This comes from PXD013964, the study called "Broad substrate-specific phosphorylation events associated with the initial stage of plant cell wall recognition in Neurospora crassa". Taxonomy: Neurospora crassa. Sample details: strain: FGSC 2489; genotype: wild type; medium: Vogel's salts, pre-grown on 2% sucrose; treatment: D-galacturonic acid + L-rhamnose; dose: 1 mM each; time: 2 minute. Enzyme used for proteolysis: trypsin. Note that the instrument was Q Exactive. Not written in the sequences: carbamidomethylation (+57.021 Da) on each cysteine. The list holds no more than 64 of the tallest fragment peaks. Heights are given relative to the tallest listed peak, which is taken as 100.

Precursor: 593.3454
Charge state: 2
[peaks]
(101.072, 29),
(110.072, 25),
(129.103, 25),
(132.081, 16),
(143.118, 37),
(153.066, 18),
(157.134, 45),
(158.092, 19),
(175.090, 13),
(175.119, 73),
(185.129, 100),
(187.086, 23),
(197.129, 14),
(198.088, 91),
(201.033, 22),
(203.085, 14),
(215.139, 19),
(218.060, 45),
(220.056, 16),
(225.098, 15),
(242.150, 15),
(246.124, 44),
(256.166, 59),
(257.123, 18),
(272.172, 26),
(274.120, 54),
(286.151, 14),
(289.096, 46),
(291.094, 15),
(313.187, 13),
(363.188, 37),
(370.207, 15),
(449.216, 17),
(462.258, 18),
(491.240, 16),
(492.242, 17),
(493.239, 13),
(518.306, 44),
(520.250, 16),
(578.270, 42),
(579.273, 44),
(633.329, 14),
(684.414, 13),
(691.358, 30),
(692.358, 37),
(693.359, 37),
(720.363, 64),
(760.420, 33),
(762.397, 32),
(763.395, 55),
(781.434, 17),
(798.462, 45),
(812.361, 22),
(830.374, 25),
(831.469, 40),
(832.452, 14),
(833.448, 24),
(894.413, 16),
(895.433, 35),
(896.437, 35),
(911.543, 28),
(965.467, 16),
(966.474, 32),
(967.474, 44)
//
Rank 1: IAAVAGQLVSEK 99%
Modified residues: none
Chemical formula: C52H92N14O17
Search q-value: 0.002
Protein match: Elongation factor 3 (NCU07922, Q7S9Z6)
Measured neutral mass: 1184.676 Da
Residues the ladder does not order: I1-A2, V4-A5, G6-L8, S10-K12
Explained peaks: imm. Q at 101.072; y1-H2O at 129.103; a2 at 157.134; b2 at 185.129; b3 at 256.166; y3 at 363.188; y4 at 462.258; y7 at 760.420